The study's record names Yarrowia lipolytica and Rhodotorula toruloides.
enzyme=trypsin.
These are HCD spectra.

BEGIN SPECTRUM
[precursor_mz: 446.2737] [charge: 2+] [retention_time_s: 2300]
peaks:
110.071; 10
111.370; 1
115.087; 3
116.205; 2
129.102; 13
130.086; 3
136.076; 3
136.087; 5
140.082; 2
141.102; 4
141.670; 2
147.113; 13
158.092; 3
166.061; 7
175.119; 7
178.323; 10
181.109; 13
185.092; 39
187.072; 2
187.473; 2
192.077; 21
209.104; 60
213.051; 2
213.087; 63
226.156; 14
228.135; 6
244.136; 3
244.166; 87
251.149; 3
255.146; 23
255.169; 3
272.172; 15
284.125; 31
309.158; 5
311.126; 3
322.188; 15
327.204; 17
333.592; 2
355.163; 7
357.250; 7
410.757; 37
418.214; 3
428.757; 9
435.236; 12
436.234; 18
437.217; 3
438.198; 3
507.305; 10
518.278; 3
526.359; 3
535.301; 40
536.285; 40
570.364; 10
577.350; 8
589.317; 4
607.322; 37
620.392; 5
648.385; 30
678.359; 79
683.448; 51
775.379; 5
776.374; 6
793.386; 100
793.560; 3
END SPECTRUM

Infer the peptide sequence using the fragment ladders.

The precursor appears at m/z 446.2737 with charge 2+; its neutral mass is 890.533 Da.

y ions in order from the C-terminus, measured from water plus a proton (19.018):
y1 147.113: +128.095 = K
y2 244.166: +97.053 = P
y3 357.250: +113.084 = L/I
y5 570.364: +213.114 = tentatively G + R, or N + V, order unknown
y6 683.448: +113.084 = L/I
MH+ minus the last y ion: 208.09 = tentatively A + H, order unknown

b ladder, read from the N-terminal end, beginning with a proton (1.007):
b2 209.104: +208.097 = tentatively A + H, order unknown
b3 322.188: +113.084 = L/I
b4 436.234: +114.046 = N
b5 535.301: +99.067 = V
b6 648.385: +113.084 = L/I
Delta (MH+ - H2O - last b): 225.14 = tentatively K + P, order unknown

Reading, N- to C-terminus: <gap 208.097>LNVLPK (unresolved stretches are given as masses). I and L are not distinguished.

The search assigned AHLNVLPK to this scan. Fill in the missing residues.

AH accounts for the 208.097 gap (calc. 208.096).
Its calculated mass is 890.534 Da, and the precursor gives 890.533.

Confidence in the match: 0.99
Fragment matches: imm. H at 110.07 | y1-18 at 129.10 | y1-17 at 130.09 | y1 at 147.11 | a2 at 181.11 | b2 at 209.10 | y2-18 at 226.16 | y2 at 244.17 | b3 at 322.19 | LNV internal at 327.20 | y3 at 357.25 | y7^2+ at 410.76 | b4 at 436.23 | a5 at 507.31 | b5-17 at 518.28 | b5 at 535.30 | y5 at 570.36 | a6 at 620.39 | b6 at 648.39 | y6 at 683.45